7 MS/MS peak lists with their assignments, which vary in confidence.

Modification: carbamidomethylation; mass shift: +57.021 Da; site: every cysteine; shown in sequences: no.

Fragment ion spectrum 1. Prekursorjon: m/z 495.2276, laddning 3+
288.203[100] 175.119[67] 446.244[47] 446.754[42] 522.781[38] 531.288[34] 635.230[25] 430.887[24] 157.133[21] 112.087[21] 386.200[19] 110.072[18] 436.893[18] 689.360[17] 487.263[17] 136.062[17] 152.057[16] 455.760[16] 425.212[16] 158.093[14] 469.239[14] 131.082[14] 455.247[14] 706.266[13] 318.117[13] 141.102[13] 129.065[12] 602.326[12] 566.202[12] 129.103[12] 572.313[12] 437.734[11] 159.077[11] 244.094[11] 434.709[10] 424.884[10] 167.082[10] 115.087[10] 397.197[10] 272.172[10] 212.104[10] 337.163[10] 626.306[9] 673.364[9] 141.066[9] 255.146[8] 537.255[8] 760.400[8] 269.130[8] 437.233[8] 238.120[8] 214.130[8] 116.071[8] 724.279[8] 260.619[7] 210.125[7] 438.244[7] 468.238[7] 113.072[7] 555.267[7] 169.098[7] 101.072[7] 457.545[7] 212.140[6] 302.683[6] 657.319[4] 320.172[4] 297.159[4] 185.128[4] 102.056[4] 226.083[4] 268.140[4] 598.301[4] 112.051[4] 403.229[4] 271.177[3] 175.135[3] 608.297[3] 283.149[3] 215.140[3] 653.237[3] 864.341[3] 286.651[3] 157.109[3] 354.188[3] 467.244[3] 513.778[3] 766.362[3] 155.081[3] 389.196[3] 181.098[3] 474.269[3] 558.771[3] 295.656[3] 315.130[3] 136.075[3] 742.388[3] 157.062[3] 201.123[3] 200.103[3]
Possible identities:
1. RGS[Phospho]NASAASAGADIR (99%)
Mods: phosphorylation on S3; Explained intensity: 40%; Source protein: DUF625 domain-containing protein (NCU06389, V5INY8); Neutral mass: 1482.661 Da
Fragment matches:
- 175.119: y1
- 288.203: y2
- 403.229: y3
- 474.269: y4
- 531.288: y5
- 602.326: y6
- 689.360: y7
- 760.400: y8
- 214.130: b2
- 566.202: b5
- 653.237: b6
- 724.279: b7
- 157.109: y1-H2O
- 158.093: y1-NH3
- 271.177: y2-NH3
- 386.200: y3-NH3
- 742.388: y8-H2O
- 283.149: b3-H3PO4
- 397.197: b4-H3PO4
- 468.238: b5-H3PO4
- 555.267: b6-H3PO4
- 635.230: b6-H2O
- 318.117: b6-H2O++
- 626.306: b7-H3PO4
- 706.266: b7-H2O
- 864.341: b9-H2O
- 200.103: internal AGA
- 244.094: internal GAD
- 315.130: internal AGAD
- 112.087: immonium R-NH3

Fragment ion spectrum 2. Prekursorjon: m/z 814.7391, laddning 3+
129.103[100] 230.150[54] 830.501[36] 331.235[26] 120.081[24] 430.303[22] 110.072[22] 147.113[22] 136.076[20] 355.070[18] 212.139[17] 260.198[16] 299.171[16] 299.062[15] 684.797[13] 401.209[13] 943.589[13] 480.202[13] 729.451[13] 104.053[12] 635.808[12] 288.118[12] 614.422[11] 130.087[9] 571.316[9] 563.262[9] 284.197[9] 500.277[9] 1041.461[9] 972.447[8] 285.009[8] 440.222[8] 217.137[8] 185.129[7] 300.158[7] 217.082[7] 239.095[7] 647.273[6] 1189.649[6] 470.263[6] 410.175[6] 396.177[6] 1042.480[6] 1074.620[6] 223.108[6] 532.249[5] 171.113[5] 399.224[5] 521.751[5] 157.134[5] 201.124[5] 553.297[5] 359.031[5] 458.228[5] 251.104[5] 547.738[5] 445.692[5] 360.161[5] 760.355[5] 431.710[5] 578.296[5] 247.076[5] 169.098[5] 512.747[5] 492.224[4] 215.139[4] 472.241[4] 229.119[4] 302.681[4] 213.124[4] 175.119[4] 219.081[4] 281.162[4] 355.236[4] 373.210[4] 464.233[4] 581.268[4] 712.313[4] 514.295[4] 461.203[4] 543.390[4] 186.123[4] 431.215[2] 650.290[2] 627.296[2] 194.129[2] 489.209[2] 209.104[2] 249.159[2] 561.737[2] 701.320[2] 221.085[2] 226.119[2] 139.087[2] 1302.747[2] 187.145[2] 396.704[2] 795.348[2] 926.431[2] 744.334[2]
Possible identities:
1. TKS[Phospho]PSTHASYLDMITDAIVALK (75%)
2. TKSPS[Phospho]THASYLDMITDAIVALK (10%)
3. TKSPST[Phospho]HASYLDMITDAIVALK (5%)
The peaks do not settle the modification site.
Source protein: Histone H1 (hH1, Q8J0U2); Neutral mass: 2441.195 Da
Fragment matches (best match):
- 147.113: y1
- 260.198: y2
- 331.235: y3
- 430.303: y4
- 543.390: y5
- 614.422: y6
- 729.451: y7
- 830.501: y8
- 943.589: y9
- 1074.620: y10
- 1189.649: y11
- 1302.747: y12
- 230.150: b2
- 410.175: b7++
- 445.692: b8++
- 489.209: b9++
- 684.797: b12++
- 129.103: y1-H2O
- 130.087: y1-NH3
- 212.139: b2-H2O
- 213.124: b2-NH3
- 299.171: b3-H3PO4
- 239.095: b4-NH3++
- 396.704: b8-H3PO4++
- 440.222: b9-H3PO4++
- 480.202: b9-H2O++
- 521.751: b10-H3PO4++
- 561.737: b10-H2O++
- 578.296: b11-H3PO4++
- 635.808: b12-H3PO4++
- 701.320: b13-H3PO4++
- 157.134: internal AI-CO
- 171.113: internal VA
- 185.129: internal AI
- 187.145: internal IT-CO
- 201.124: internal LD-CO
- 209.104: internal HA
- 215.139: internal IT
- 217.082: internal TD
- 219.081: internal DM-CO
- 223.108: internal SY-CO
- 229.119: internal LD
- 247.076: internal DM
- 251.104: internal SY
- 284.197: internal AIV
- 288.118: internal TDA
- 300.158: internal DAI
- 355.236: internal AIVA
- 360.161: internal LDM
- 399.224: internal DAIV
- 581.268: internal PSTHAS
- 104.053: immonium M
- 110.072: immonium H
- 136.076: immonium Y

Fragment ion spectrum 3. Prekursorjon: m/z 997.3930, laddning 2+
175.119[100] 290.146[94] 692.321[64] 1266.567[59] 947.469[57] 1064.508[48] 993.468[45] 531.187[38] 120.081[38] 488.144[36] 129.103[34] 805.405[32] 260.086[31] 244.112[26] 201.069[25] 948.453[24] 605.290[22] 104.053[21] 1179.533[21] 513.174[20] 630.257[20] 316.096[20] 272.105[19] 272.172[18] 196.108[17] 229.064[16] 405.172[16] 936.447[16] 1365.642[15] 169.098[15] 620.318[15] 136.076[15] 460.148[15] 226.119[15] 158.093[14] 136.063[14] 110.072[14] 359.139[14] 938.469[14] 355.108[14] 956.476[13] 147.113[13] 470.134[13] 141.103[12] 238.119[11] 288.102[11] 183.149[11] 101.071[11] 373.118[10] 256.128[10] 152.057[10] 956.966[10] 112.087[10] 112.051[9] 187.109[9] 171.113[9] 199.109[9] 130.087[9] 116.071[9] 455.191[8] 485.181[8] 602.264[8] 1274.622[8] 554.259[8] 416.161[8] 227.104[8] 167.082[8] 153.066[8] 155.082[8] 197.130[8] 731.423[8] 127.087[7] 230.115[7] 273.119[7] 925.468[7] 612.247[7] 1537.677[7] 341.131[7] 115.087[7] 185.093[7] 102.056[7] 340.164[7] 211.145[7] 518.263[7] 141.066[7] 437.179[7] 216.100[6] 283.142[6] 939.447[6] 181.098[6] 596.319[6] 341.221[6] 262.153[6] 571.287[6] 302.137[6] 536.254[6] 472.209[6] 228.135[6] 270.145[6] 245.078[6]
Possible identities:
1. AS[Phospho]MSGDVSDAGMISSLDDR (50%)
2. ASMS[Phospho]GDVSDAGMISSLDDR (45%)
The peaks do not settle the modification site.
Source protein: Rho GTPase activator (NCU00196, U9W393); Neutral mass: 1992.771 Da
Fragment matches (best match):
- 175.119: y1
- 290.146: y2
- 405.172: y3
- 518.263: y4
- 605.290: y5
- 692.321: y6
- 805.405: y7
- 936.447: y8
- 993.468: y9
- 1064.508: y10
- 1179.533: y11
- 1266.567: y12
- 1365.642: y13
- 1537.677: y15
- 158.093: y1-NH3
- 273.119: y2-NH3
- 141.066: b2-H3PO4
- 272.105: b3-H3PO4
- 359.139: b4-H3PO4
- 416.161: b5-H3PO4
- 531.187: b6-H3PO4
- 630.257: b7-H3PO4
- 169.098: internal VS-H2O
- 187.109: internal VS
- 260.086: internal SGD
- 302.137: internal DVS
- 104.053: immonium M
- 112.087: immonium R-NH3

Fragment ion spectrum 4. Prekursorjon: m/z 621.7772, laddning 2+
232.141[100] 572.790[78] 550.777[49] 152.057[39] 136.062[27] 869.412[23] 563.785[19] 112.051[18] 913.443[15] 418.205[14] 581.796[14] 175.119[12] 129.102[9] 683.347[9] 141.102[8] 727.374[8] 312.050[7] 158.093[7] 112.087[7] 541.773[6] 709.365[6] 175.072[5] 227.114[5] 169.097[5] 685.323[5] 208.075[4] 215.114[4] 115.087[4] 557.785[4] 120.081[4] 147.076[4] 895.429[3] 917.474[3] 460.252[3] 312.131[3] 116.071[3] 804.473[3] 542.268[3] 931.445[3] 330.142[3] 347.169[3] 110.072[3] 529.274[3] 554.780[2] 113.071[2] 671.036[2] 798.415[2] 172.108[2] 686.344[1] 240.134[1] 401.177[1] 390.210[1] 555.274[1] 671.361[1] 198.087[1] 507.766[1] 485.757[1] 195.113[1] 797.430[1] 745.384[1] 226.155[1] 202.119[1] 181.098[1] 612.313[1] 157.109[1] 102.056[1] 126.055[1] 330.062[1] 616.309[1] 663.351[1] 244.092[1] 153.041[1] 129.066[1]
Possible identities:
1. SSSRPTS[Phospho]IDGR (95%)
Mods: phosphorylation on S7; Explained intensity: 47%; Source protein: non-specific serine/threonine protein kinase (stk-30, Q7RX41); Neutral mass: 1241.540 Da
Fragment matches:
- 175.119: y1
- 232.141: y2
- 347.169: y3
- 460.252: y4
- 175.072: b2
- 418.205: b4
- 616.309: b6
- 157.109: y1-H2O
- 158.093: y1-NH3
- 215.114: y2-NH3
- 330.142: y3-NH3
- 529.274: y5-H3PO4
- 727.374: y7-H3PO4
- 485.757: y9-H3PO4++
- 244.092: b3-H2O
- 401.177: b4-NH3
- 685.323: b7-H3PO4
- 798.415: b8-H3PO4
- 913.443: b9-H3PO4
- 147.076: a2
- 390.210: a4
- 572.790: precursor-H3PO4++
- 112.087: immonium R-NH3

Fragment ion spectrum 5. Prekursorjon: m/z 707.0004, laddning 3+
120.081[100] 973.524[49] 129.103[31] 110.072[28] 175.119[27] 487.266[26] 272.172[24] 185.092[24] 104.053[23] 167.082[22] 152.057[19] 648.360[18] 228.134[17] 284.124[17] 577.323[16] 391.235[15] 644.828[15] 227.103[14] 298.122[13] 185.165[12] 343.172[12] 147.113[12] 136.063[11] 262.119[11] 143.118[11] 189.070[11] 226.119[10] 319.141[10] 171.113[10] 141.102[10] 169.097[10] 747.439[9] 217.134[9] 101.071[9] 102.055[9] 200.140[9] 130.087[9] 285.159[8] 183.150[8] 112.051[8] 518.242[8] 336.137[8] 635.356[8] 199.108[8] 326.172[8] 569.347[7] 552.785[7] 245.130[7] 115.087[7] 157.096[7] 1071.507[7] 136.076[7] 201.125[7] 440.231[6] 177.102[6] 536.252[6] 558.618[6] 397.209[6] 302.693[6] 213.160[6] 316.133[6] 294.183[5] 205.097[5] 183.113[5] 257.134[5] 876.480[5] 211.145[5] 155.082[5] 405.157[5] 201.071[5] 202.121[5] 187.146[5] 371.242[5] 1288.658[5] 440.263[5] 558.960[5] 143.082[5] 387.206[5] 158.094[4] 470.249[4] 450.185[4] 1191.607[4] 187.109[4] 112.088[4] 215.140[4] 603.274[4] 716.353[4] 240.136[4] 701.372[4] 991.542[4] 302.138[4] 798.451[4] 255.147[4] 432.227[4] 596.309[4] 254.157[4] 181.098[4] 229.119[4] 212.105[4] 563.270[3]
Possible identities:
1. MGFNLGLPSMPEVAHS[Phospho]VPR (99%)
Mods: phosphorylation on S16; Explained intensity: 65%; Source protein: FYVE-type domain-containing protein (NCU08974, Q7S2Z5); Neutral mass: 2117.979 Da
Fragment matches:
- 175.119: y1
- 272.172: y2
- 371.242: y3
- 1071.507: y9
- 536.252: y9++
- 189.070: b2
- 336.137: b3
- 450.185: b4
- 563.270: b5
- 158.094: y1-NH3
- 255.147: y2-NH3
- 440.263: y4-H3PO4
- 577.323: y5-H3PO4
- 648.360: y6-H3PO4
- 747.439: y7-H3PO4
- 876.480: y8-H3PO4
- 973.524: y9-H3PO4
- 487.266: y9-H3PO4++
- 552.785: y10-H3PO4++
- 1191.607: y11-H3PO4
- 596.309: y11-H3PO4++
- 1288.658: y12-H3PO4
- 644.828: y12-H3PO4++
- 701.372: y13-H3PO4++
- 716.353: b7-NH3
- 143.118: internal LG-CO
- 157.096: internal PS-CO
- 167.082: internal PS-H2O
- 171.113: internal LG
- 177.102: internal GF-CO
- 183.150: internal LP-CO
- 185.092: internal PS
- 199.108: internal PE-CO
- 200.140: internal NL-CO
- 201.125: internal EV-CO
- 205.097: internal GF
- 211.145: internal LP
- 227.103: internal PE
- 228.134: internal NL
- 229.119: internal EV
- 262.119: internal FN
- 285.159: internal NLG
- 298.122: internal PSM-H2O
- 316.133: internal PSM
- 319.141: internal GFN
- 326.172: internal PEV
- 397.209: internal PEVA
- 432.227: internal GFNL
- 102.055: immonium E
- 104.053: immonium M
- 110.072: immonium H
- 112.088: immonium R-NH3
- 120.081: immonium F

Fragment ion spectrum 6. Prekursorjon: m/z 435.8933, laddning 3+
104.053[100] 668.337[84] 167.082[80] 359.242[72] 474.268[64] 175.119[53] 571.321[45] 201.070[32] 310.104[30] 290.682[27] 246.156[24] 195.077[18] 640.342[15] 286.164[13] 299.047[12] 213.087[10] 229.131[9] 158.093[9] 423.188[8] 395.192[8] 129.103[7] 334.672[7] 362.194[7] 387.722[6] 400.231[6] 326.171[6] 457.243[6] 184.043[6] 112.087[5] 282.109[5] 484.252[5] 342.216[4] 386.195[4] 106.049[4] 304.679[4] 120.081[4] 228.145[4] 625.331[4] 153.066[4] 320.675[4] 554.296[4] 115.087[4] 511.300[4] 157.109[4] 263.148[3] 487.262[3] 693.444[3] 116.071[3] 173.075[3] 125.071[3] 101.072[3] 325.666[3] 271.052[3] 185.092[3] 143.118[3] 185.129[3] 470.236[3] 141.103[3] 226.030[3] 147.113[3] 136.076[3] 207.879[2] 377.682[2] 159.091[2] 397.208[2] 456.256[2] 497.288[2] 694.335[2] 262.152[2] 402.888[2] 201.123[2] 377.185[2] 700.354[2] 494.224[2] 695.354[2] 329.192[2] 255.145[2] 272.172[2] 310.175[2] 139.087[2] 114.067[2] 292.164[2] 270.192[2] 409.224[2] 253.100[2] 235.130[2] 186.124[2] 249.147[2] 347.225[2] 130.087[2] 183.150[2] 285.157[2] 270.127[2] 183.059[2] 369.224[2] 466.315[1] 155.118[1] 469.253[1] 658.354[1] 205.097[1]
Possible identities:
1. RLTIS[Phospho]TGPGAPR (50%)
2. RLTIST[Phospho]GPGAPR (30%)
3. RLT[Phospho]ISTGPGAPR (5%)
The peaks do not settle the modification site.
Source protein: Uncharacterized protein (NCU06509, U9W4K9); Neutral mass: 1304.658 Da
Fragment matches (best match):
- 175.119: y1
- 272.172: y2
- 400.231: y4
- 497.288: y5
- 249.147: y5++
- 554.296: y6
- 270.192: b2
- 186.124: b3++
- 326.171: b5++
- 157.109: y1-H2O
- 158.093: y1-NH3
- 255.145: y2-NH3
- 466.315: b4-H2O
- 112.087: immonium R-NH3

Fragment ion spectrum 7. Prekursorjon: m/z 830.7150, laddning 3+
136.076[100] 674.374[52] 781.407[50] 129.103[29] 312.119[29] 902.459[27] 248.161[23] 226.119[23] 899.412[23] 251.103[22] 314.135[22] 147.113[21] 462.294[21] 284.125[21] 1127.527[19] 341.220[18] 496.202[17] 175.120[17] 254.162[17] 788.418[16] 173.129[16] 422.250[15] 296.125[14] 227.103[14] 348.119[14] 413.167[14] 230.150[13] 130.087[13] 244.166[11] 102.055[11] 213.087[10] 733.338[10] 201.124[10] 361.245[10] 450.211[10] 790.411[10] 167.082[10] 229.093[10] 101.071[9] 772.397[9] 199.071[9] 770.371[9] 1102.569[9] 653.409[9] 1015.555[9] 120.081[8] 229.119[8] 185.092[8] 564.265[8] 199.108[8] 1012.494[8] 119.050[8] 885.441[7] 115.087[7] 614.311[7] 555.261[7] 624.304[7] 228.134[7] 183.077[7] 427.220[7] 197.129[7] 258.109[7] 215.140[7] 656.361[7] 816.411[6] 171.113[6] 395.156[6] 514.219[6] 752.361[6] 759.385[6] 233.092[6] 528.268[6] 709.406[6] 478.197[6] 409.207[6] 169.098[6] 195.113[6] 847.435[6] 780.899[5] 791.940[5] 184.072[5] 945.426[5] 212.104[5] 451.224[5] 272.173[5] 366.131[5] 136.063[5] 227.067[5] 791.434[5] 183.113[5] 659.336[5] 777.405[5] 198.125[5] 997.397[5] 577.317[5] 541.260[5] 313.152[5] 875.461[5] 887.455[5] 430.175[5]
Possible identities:
1. [Acetyl]-AS[Phospho]ETTKQEIDYSLNNPDTLTK (80%)
2. [Acetyl]-ASET[Phospho]TKQEIDYSLNNPDTLTK (15%)
The peaks do not settle the modification site.
Source protein: Curved DNA-binding protein (NCU00422, U9W548); Neutral mass: 2489.123 Da
Fragment matches (best match):
- 147.113: y1
- 248.161: y2
- 361.245: y3
- 462.294: y4
- 577.317: y5
- 674.374: y6
- 788.418: y7
- 902.459: y8
- 1015.555: y9
- 1102.569: y10
- 997.397: b8
- 129.103: y1-H2O
- 130.087: y1-NH3
- 230.150: y2-H2O
- 656.361: y6-H2O
- 885.441: y8-NH3
- 183.077: b2-H3PO4
- 312.119: b3-H3PO4
- 413.167: b4-H3PO4
- 514.219: b5-H3PO4
- 770.371: b7-H3PO4
- 899.412: b8-H3PO4
- 450.211: b8-H3PO4++
- 1012.494: b9-H3PO4
- 1127.527: b10-H3PO4
- 564.265: b10-H3PO4++
- 296.125: internal PDT-H2O
- 314.135: internal PDT
- 348.119: internal DYS-H2O
- 366.131: internal DYS
- 427.220: internal PDTL
- 528.268: internal PDTLT
- 101.071: immonium Q
- 102.055: immonium E
- 136.076: immonium Y

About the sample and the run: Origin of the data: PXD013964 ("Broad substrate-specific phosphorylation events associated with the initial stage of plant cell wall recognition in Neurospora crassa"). The material is from Neurospora crassa. Proteins were digested with trypsin. For these measurements the instrument was Q Exactive.